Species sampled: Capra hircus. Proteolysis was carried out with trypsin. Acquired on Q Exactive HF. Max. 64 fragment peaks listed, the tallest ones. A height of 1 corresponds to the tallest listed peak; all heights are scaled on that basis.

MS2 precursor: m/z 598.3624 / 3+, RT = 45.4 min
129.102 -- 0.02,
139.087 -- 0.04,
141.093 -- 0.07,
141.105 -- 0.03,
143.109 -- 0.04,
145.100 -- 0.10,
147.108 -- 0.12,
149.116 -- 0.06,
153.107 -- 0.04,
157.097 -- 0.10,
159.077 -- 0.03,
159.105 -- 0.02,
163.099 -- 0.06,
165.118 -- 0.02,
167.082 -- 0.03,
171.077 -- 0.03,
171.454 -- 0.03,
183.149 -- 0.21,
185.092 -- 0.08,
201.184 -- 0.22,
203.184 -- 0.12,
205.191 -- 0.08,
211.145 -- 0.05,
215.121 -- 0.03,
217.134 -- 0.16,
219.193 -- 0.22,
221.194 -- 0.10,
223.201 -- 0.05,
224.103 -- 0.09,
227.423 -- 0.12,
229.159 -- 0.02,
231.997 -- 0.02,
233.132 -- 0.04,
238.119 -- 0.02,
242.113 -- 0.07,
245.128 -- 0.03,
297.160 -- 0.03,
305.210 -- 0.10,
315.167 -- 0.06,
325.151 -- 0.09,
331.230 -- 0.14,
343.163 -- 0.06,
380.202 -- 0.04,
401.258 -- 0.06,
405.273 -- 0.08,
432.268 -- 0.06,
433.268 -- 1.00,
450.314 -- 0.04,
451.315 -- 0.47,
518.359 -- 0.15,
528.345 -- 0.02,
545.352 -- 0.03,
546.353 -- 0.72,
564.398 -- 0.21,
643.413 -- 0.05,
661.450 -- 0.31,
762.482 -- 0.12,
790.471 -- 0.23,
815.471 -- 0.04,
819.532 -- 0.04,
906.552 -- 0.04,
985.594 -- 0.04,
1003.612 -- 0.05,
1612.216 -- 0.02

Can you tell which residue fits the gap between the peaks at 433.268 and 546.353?
A residue mass of 113.084, that of leucine or isoleucine (L/I), matches the observed gap of 113.085.

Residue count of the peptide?
Length: 11 residues.

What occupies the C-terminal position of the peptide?
Lysine, written K.

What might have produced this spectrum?
[iTRAQ8plex]-QIPFPSGTPLK[iTRAQ8plex]
Reliability: near certain
Competing matches: none

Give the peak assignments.
157.10 internal PS-CO | 159.08 internal GT | 167.08 internal PS-H2O | 185.09 internal PS | 217.13 internal PF-CO | 224.10 internal PSG-H2O | 242.11 internal PSG | 245.13 internal PF | 305.21 intact tag | 331.23 y3²⁺ | 343.16 internal PSGT | 401.26 y5-H2O²⁺ | 405.27 a1 | 433.27 b1 | 451.32 y1 | 518.36 a2 | 528.35 b2-H2O | 546.35 b2 | 564.40 y2 | 643.41 b3 | 661.45 y3 | 762.48 a4 | 790.47 b4 | 819.53 y5 | 906.55 y6 | 985.59 y7-H2O | 1003.61 y7

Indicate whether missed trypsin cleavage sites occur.
Zero.

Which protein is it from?
Aminoacyl tRNA synthetase complex interacting multifunctional protein 1 (AIMP1, A0A452F8F4), residues 117 to 127 (shared; other genes: 3).

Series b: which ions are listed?
b1, b2, b3 and b4.

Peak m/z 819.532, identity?
The ion y5 accounts for m/z 819.532: the last 5 residues (GTPLK), charge 1+.